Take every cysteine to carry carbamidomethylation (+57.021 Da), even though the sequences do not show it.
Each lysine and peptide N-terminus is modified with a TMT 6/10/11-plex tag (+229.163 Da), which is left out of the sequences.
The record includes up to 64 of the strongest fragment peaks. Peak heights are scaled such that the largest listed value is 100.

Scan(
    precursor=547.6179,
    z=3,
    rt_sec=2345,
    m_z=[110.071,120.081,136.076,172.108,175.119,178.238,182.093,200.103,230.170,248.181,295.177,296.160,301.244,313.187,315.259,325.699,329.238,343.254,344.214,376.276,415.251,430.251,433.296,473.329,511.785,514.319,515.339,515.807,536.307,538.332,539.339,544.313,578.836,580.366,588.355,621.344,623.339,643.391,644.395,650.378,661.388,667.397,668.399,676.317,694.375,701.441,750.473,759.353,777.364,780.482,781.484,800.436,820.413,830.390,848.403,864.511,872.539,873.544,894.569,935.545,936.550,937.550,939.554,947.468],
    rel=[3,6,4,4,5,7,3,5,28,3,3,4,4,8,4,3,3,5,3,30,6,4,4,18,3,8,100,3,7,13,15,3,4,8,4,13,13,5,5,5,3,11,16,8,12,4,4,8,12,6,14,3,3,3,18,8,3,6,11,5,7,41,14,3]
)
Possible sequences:
#1 AEMDTAVASCK - firm
Modifications: only the fixed ones | Chemical formula: C62[13C]8H119N15[15N]2O23S2 | Calculated monoisotopic mass: 1639.8315 Da | Error: +0.2 ppm | Matched intensity: 25% | Backbone bonds with an ion: 8 of 10 | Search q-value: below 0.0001 | Protein match: methylmalonate-semialdehyde dehydrogenase (CoA acylating) (ALDH6A1, A0ABI8AAA9) | Residues: 112-122 | Taxon: Felis catus | Observed mass: 1639.832 Da
Assigned peaks: 230.170 -> whole tag, 376.276 -> y1, 430.251 -> b2, 536.307 -> y2, 623.339 -> y3, 676.317 -> b4, 694.375 -> y4, 759.353 -> b5-H2O, 777.364 -> b5, 820.413 -> a6, 830.390 -> b6-H2O, 848.403 -> b6, 947.468 -> b7

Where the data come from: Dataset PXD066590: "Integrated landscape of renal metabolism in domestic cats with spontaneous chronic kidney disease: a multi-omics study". The biological material was derived from Felis catus. Experimental condition: material: kidney medulla. Protein cleavage by trypsin. Acquired on Orbitrap Fusion Lumos.